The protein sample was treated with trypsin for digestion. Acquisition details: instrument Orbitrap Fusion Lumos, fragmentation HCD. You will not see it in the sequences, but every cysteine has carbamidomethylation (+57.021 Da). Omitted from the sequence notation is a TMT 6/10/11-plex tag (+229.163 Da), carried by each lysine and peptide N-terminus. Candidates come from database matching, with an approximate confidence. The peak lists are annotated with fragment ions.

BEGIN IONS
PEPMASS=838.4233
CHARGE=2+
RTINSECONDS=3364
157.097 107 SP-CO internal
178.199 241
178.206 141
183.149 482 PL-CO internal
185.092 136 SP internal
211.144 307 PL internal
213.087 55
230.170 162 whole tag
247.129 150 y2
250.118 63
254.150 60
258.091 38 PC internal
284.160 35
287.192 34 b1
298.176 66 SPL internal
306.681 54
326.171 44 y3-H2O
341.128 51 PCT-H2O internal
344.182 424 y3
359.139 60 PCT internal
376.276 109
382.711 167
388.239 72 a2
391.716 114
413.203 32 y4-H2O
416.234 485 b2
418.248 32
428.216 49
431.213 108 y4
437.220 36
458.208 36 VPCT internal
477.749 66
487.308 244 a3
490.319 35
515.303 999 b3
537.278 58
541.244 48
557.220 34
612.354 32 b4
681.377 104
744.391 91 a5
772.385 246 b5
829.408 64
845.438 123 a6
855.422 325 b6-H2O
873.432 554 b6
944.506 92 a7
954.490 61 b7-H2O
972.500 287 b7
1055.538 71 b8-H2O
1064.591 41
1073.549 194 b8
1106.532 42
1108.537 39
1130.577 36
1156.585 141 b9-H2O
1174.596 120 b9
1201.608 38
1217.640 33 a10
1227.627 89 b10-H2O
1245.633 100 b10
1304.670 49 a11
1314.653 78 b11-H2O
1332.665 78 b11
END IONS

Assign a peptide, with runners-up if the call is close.
1. GEVPCTVTTASPLD - 0.99

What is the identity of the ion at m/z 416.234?
The annotation at m/z 416.234 is b2, which stands for the first 2 residues (GE), charge 1+.

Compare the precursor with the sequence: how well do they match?
Error -1.0 ppm vs. calculated m/z 838.4241.

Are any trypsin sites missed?
Zero.

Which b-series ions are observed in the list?
b1, b2, b3, b4, b5, b6, b7, b8, b9, b10 and b11.